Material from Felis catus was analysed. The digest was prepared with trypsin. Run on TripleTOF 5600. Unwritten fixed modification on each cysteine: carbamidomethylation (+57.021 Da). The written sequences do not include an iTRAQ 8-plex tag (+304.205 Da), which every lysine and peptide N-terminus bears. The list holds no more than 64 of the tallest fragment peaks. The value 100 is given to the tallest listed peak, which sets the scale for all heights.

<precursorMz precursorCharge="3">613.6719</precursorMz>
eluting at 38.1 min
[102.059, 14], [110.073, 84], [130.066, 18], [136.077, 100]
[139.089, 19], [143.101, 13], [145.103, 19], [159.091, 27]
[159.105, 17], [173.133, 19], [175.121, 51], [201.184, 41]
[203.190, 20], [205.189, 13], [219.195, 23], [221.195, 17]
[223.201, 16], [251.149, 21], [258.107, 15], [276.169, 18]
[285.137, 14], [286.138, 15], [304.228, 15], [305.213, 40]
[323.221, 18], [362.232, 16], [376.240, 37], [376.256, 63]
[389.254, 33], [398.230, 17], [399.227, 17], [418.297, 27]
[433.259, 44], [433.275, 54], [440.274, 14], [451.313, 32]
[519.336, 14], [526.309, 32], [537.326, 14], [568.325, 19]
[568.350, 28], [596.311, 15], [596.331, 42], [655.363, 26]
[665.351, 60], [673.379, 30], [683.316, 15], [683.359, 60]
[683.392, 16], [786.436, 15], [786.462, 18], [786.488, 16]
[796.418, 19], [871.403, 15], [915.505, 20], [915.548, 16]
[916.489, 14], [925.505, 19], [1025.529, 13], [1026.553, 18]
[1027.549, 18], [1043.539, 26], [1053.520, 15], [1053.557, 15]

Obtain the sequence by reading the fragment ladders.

The neutral mass calculated from the precursor m/z 613.6719 and charge 3+ is 1837.994 Da.

From the C-terminus, the y series, with water plus one proton (19.018) as its origin:
y1 175.121: +156.103 = R
y2 276.169: +101.048 = T
y3 389.254: +113.085 = L/I
y4 526.309: +137.055 = H
y5 673.379: +147.070 = F
y6 786.462: +113.083 = L/I
y7 915.505: +129.043 = E
Intact peptide (MH+) less the final y ion: 923.50 = residues left unassigned

Take a proton (1.007) as the start and read the b series from the N-terminus:
b1 376.256: +375.249 = A with the terminal +304.21
b2 433.275: +57.019 = G
b3 596.331: +163.056 = Y
b4 683.359: +87.028 = S
b? 1053.557: +370.198 = residues left unassigned

Between the cleavages of b 683.359 and y 915.505, by the precursor mass: 241.14 = a gap consistent with L/I + Q

Result: AGYS[241.14]ELFHLTR, incomplete where a mass is shown. Mass does not tell L from I, so L stands for either.

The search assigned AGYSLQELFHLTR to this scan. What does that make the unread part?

The gap of 241.14 is LQ, calculated 241.143.
The peptide's calculated mass is 1837.999 Da.

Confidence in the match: 99%
Assigned peaks: imm. H at 110.073, imm. Y at 136.077, y1 at 175.121, int HL at 251.149, int QE at 258.107, y2 at 276.169, int FH at 285.137, cleaved tag at 305.213, b1 at 376.256, y3 at 389.254, b2 at 433.275, y4 at 526.309, a3 at 568.350, b3 at 596.331, y5-H2O at 655.363, b4-H2O at 665.351, y5 at 673.379, b4 at 683.359, y6 at 786.462, y7 at 915.505, y8-NH3 at 1026.553, y8-NH3 isotope at 1027.549, b7 at 1053.557